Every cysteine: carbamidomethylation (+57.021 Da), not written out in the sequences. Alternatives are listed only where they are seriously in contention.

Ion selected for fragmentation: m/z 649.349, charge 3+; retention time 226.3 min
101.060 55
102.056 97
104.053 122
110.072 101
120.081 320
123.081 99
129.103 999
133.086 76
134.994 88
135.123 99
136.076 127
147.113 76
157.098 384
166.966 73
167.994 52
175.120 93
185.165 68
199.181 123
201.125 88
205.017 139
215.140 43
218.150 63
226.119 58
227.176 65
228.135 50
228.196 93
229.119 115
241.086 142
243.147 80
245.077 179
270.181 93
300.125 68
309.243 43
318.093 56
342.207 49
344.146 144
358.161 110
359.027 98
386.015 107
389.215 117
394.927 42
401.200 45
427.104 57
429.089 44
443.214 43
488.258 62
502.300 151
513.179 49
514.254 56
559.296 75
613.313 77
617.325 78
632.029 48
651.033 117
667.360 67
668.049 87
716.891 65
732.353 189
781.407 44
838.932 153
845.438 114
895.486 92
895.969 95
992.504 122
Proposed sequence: [Carbamyl]-IIDEVVNKFLDDLGNAK
Confidence: confident
Competing matches: none
Modified residues: carbamylation on the N-terminus
Molecular formula: C86H140N22O29
Monoisotopic mass: 1945.0157 Da
Share of listed intensity explained: 57%
From protein: BAG family molecular chaperone regulator 2 (BAG2, O95816)
Taxon: Homo sapiens
Fragment ions: 147.113 = y(1); 218.150 = y(2); 389.215 = y(4); 502.300 = y(5); 617.325 = y(6); 732.353 = y(7); 845.438 = y(8); 992.504 = y(9); 667.360 = y(12)^2; 716.891 = y(13)^2; 781.407 = y(14)^2; 838.932 = y(15)^2; 157.098 = b(1); 270.181 = b(2); 514.254 = b(4); 613.313 = b(5); 201.125 = y(2)-NH3; 129.103 = a(1); 229.119 = internal ID; 243.147 = internal NK; 245.077 = internal DE; 344.146 = internal DEV; 358.161 = internal IDE; 443.214 = internal DEVV; 102.056 = immonium E; 120.081 = immonium F

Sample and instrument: The sample under study is from Homo sapiens. enzyme=trypsin. Ion dissociation was performed by HCD.